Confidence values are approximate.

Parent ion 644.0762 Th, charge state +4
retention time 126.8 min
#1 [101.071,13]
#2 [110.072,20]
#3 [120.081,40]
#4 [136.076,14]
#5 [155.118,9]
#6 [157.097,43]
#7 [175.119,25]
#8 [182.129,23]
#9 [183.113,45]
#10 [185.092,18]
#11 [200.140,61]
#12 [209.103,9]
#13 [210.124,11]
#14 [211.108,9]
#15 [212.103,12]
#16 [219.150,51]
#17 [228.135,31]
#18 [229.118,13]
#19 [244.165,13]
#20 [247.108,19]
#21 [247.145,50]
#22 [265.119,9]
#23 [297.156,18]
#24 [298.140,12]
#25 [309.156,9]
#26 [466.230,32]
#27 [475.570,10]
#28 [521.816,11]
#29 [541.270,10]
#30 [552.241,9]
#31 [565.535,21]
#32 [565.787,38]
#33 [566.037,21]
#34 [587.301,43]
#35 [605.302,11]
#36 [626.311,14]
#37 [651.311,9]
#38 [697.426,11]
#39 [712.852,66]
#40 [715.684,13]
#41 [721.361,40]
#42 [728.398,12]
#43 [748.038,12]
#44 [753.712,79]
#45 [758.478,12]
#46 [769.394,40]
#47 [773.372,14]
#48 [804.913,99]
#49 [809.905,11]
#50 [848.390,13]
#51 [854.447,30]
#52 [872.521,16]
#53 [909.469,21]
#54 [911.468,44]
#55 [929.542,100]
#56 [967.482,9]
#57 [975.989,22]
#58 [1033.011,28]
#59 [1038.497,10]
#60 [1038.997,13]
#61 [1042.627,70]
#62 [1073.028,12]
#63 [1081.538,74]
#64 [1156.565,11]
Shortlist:
* QVSPPNENVAIHNPFRPWWER: 0.99
Error: +1.3 ppm
Bonds covered: 13 of 20
Residues the ladder does not order: Q1-V2, H12-N13, P14-R16, P17-E20
Ion assignments: 804.913: y12^2; 753.712: y18^3; 1081.538: y17^2; 712.852: y10^2; 200.140: a2; 911.468: y14^2; 587.301: y8^2; 157.097: internal SP-CO; 721.361: y17^3; 120.081: immonium F; 769.394: y11^2; 565.787: y18^4 iso1; 228.135: b2; 854.447: y13^2; 1033.011: y16^2; 175.119: y1; 975.989: y15^2; 566.037: y18^4 iso2; 565.535: y18^4; 110.072: immonium H; 185.092: internal SP; 297.156: b3-H2O; 773.372: y5; 101.071: a1; 848.390: b8-H2O; 1073.028: y17-NH3^2; 298.140: b3-NH3; 212.103: internal PN; 210.124: b2-H2O; 1156.565: y8-NH3; 605.302: b6-H2O; 475.570: y10^3; 309.156: internal PPN; 651.311: internal PPNENV; 211.108: b2-NH3; 552.241: internal PPNEN; 967.482: y15-NH3^2

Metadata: The sample was taken from Homo sapiens. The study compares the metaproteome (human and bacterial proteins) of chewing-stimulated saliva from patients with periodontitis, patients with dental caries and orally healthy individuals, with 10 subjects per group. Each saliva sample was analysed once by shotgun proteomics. The sample: material: stimulated saliva; extract: LysC and trypsin digest; method: nano-LC C18 reversed phase, Q Exactive HF, top12 DDA HCD. The peptide ions were fragmented by HCD.